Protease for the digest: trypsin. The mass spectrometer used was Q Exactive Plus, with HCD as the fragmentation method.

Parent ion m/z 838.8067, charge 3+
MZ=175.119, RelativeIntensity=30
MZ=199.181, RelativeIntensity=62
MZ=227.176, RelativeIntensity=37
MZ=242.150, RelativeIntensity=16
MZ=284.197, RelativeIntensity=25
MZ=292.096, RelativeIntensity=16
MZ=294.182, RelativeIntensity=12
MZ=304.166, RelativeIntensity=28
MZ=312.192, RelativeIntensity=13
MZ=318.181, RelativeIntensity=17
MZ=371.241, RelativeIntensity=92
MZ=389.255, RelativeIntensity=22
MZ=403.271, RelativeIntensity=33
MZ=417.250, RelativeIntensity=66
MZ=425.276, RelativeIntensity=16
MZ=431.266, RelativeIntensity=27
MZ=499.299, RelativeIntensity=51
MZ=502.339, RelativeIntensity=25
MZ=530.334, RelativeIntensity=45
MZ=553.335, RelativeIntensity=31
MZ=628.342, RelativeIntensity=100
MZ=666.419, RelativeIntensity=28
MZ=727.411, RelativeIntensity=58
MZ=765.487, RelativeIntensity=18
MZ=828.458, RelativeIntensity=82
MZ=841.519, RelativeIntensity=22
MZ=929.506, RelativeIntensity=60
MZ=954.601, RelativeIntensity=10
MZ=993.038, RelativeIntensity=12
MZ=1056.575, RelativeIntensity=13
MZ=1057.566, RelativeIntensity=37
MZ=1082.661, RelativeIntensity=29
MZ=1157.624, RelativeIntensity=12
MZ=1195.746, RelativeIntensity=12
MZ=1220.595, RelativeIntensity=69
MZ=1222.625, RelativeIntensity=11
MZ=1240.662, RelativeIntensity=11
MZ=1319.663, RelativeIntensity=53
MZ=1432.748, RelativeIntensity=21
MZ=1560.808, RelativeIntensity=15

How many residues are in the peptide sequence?
The peptide has 22 residues.

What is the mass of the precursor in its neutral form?
Subtract 1.00728 from the m/z and multiply the result by 3: 2513.398 Da.

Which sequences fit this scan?
IIGFVPTILQIVM(+31.99)QTTVEQPVR
ID confidence: 90%
Not ruled out: none close

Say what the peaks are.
[(175.119, "y1"), (371.241, "y3"), (499.299, "y4"), (628.342, "y5"), (727.411, "y6"), (828.458, "y7"), (929.506, "y8"), (1057.566, "y9"), (1220.595, "y10"), (1319.663, "y11"), (1432.748, "y12"), (1560.808, "y13"), (993.038, "y17(2+)"), (227.176, "b2"), (284.197, "b3"), (431.266, "b4"), (530.334, "b5"), (841.519, "b8"), (954.601, "b9"), (1082.661, "b10"), (1195.746, "b11"), (199.181, "a2"), (403.271, "a4"), (502.339, "a5"), (242.150, "internal LQ"), (292.096, "internal M(+31.99)Q"), (294.182, "internal PTI-H2O"), (304.166, "internal GFV"), (312.192, "internal PTI"), (318.181, "internal IGF"), (417.250, "internal IGFV"), (425.276, "internal PTIL"), (553.335, "internal PTILQ"), (666.419, "internal PTILQI")]

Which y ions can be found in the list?
y1, y3, y4, y5, y6, y7, y8, y9, y10, y11, y12, y13 and y17.